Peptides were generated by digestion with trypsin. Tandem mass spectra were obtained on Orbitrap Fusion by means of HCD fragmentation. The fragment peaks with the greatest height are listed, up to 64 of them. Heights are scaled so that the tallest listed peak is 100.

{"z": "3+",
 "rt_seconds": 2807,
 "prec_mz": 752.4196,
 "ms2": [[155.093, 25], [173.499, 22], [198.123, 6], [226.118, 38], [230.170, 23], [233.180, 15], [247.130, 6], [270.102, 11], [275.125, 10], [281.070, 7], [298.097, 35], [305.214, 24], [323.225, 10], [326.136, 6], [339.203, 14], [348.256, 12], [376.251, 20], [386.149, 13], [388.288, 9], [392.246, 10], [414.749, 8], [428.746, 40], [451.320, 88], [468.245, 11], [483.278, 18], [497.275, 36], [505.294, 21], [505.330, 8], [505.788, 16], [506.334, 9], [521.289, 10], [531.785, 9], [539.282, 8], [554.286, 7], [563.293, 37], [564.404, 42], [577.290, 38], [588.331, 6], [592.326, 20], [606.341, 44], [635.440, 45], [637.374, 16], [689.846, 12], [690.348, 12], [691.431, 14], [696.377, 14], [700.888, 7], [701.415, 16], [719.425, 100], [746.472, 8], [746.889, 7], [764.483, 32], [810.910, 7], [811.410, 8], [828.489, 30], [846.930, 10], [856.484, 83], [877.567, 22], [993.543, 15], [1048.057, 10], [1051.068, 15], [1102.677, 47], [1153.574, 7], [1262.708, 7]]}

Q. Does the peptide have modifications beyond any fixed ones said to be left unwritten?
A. Yes, it bears a TMTpro tag on the N-terminus, carbamidomethylation on C7 and a TMTpro tag on K14.

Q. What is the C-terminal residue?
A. K, that is, lysine.

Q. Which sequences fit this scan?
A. [+304.2071]-AETLHHC[+57.0215]PQLEALK[+304.2071]
Probability correct: 99%
Lower-ranked matches: n/a

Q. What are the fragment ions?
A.
mz,ion
198.123,internal-PQ-CO
226.118,internal-PQ
247.130,internal-HH-CO
270.102,internal-HC[+57.0215]-CO
275.125,internal-HH
298.097,internal-HC[+57.0215]
305.214,intact tag
339.203,internal-PQL
348.256,a1
376.251,b1
386.149,internal-C[+57.0215]PQ
428.746,b5++
451.320,y1
468.245,internal-PQLE
497.275,b6++
505.294,b2
539.282,internal-PQLEA
564.404,y2
577.290,b7++
588.331,b3-H2O
606.341,b3
635.440,y3
689.846,b9++
690.348,b9++ iso1
691.431,a4
701.415,b4-H2O
719.425,b4
746.472,y4-H2O
764.483,y4
810.910,b11++
811.410,b11++ iso1
828.489,a5
856.484,b5
877.567,y5
993.543,b6
1102.677,y7
1153.574,b7
1262.708,y8

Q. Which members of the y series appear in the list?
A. y1, y2, y3, y4, y5, y7 and y8.

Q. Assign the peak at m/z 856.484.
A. The peak at m/z 856.484 comes from b5, that is, the first 5 residues (AETLH), charge 1+.